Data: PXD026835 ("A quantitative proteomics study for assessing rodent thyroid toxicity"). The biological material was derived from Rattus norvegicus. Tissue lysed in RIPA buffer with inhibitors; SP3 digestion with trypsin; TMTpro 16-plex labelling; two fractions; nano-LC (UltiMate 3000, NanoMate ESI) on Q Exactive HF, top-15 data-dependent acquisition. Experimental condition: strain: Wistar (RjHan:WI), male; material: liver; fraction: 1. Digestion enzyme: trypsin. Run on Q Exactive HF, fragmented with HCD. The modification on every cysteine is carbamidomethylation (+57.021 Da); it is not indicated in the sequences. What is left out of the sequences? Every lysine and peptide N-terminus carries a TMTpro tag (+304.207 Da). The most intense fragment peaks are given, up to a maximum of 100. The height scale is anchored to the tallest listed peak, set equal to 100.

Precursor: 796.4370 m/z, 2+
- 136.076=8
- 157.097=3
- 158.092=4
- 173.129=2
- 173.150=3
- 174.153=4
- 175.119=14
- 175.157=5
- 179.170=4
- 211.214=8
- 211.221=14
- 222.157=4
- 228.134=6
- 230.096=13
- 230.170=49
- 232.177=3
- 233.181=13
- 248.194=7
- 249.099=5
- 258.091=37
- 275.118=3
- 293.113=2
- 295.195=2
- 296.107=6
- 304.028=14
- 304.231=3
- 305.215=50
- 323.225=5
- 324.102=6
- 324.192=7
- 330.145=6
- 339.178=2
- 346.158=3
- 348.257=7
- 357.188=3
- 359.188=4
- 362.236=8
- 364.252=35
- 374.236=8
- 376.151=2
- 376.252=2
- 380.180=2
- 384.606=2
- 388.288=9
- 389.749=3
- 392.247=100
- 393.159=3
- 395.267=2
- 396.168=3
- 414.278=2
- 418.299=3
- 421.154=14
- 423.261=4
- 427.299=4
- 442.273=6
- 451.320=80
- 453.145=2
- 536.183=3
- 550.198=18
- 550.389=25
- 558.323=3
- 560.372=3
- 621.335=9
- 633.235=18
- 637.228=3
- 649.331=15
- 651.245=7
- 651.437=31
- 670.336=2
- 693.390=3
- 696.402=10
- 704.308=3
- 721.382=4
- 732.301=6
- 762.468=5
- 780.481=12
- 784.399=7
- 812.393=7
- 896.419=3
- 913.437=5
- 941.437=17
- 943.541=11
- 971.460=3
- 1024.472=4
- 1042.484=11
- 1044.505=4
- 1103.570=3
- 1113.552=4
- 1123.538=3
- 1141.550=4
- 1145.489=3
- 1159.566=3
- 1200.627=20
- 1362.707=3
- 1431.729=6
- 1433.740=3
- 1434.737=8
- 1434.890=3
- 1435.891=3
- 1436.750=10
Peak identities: 451.320 -> y1 +K, 550.389 -> y2 +V, 651.437 -> y3 +T, 780.481 -> y4 +E, 943.541 -> y5 +Y, 1103.570 -> y6 +C, 1200.627 -> y7 +P, 392.247 -> b1 +S, 649.331 -> b3 +PC, 812.393 -> b4 +Y, 941.437 -> b5 +E, 1042.484 -> b6 +T, 1141.550 -> b7 +V, 762.468 -> y4-18, 1024.472 -> b6-18, 1123.538 -> b7-18, 364.252 -> a1, 621.335 -> a3, 784.399 -> a4, 913.437 -> a5, 1113.552 -> a7, 230.096 -> PC-28 internal, 258.091 -> PC internal, 293.113 -> YE internal, 296.107 -> CY-28 internal, 324.102 -> CY internal, 421.154 -> PCY internal, 453.145 -> CYE internal, 550.198 -> PCYE internal, 651.245 -> PCYET internal, 136.076 -> immonium Y, 305.215 -> intact tag
Suggested sequence: SPCYETVK
Certainty: 0.99
Theoretical neutral mass: 1590.8573 Da
Share of listed intensity explained: 60%
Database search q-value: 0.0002
Taxon: Rattus norvegicus
Observed mass: 1590.859 Da
Order taken from the database: none